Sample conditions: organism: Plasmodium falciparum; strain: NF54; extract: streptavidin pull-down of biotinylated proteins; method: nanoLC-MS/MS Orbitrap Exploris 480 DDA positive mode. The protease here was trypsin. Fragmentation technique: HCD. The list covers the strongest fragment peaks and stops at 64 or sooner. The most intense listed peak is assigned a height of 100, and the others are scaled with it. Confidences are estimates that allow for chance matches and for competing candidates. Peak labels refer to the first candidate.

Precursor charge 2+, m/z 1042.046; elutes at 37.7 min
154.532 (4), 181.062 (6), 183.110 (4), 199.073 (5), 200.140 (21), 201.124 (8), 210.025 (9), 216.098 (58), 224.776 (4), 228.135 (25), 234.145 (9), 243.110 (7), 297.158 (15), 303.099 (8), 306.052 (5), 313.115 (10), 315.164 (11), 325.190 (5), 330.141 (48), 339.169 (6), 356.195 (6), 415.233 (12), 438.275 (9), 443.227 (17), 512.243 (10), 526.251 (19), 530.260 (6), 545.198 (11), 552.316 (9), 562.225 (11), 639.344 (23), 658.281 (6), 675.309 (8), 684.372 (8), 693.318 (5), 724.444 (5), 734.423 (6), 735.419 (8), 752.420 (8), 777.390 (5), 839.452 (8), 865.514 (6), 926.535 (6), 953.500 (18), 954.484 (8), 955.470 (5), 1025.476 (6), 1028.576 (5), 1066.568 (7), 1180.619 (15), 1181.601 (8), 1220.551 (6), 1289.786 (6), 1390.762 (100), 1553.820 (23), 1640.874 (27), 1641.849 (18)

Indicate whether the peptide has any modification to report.
None.

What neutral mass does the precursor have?
2082.077 Da, found by subtracting 1.00728 from the m/z and multiplying the difference by 2.

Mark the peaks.
  234.145 y2
  526.251 y4
  639.344 y5
  752.420 y6
  839.452 y7
  953.500 y8
  1066.568 y9
  1180.619 y10
  1390.762 y12
  1553.820 y13
  1640.874 y14
  216.098 b2
  330.141 b3
  443.227 b4
  530.260 b5
  693.318 b6
  199.073 b2-NH3
  313.115 b3-NH3
  512.243 b5-H2O
  675.309 b6-H2O
  415.233 a4
  200.140 int(NI-CO)
  201.124 int(IS)
  228.135 int(NI)
  243.110 int(QN)
  297.158 int(NIS-H2O)
  315.164 int(NIS)
  325.190 int(PIN)
  356.195 int(QNI)
  438.275 int(PINI)
  552.316 int(PININ)

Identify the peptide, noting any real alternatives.
SQNISYPININSIIYESK
Chance of being right: 0.99
Also possible: n/a

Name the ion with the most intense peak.
m/z 1390.762: y12, the last 12 residues (PININSIIYESK), charge 1+.

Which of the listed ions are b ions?
b2, b3, b4, b5 and b6.

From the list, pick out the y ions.
y2, y4, y5, y6, y7, y8, y9, y10, y12, y13 and y14.